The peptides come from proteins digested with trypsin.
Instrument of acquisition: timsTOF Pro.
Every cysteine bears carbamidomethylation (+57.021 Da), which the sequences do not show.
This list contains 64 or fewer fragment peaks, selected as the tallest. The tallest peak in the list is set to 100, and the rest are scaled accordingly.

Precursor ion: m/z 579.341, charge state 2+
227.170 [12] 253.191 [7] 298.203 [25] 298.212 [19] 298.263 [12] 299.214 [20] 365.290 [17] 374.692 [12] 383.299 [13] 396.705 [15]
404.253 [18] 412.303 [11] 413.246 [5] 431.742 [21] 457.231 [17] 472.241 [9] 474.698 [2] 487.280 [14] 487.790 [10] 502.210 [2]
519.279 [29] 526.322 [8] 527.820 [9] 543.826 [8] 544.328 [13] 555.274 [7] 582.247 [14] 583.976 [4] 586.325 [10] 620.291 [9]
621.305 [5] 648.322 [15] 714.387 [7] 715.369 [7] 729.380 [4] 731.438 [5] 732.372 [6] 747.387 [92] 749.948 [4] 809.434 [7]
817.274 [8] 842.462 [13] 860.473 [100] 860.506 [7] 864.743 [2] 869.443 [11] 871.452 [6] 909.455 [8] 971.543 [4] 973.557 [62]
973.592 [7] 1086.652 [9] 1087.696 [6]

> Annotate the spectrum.
m/z 860.47: y7+
m/z 747.39: y6+
m/z 973.56: y8+
m/z 519.28: y4+
m/z 298.21: b3+
m/z 404.25: y3+
m/z 457.23: int IVED
m/z 648.32: y5+
m/z 487.28: y8++
m/z 842.46: y7-H2O+
m/z 1086.65: y9+
m/z 472.24: int VEDK
m/z 543.83: y9++
m/z 729.38: y6-H2O+

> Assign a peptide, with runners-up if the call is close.
ALIIVEDKEK
Est. probability: 99%
Other contenders: none found

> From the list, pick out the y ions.
y3, y4, y5, y6, y7, y8 and y9.

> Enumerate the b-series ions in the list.
b3.

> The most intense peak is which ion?
m/z 860.473, ion y7+, the last 7 residues (IVEDKEK), charge 1+.

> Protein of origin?
DEAD/DEAH box helicase (SAMN05444388_102627, A0A1M5JNT8), residues 71 to 80.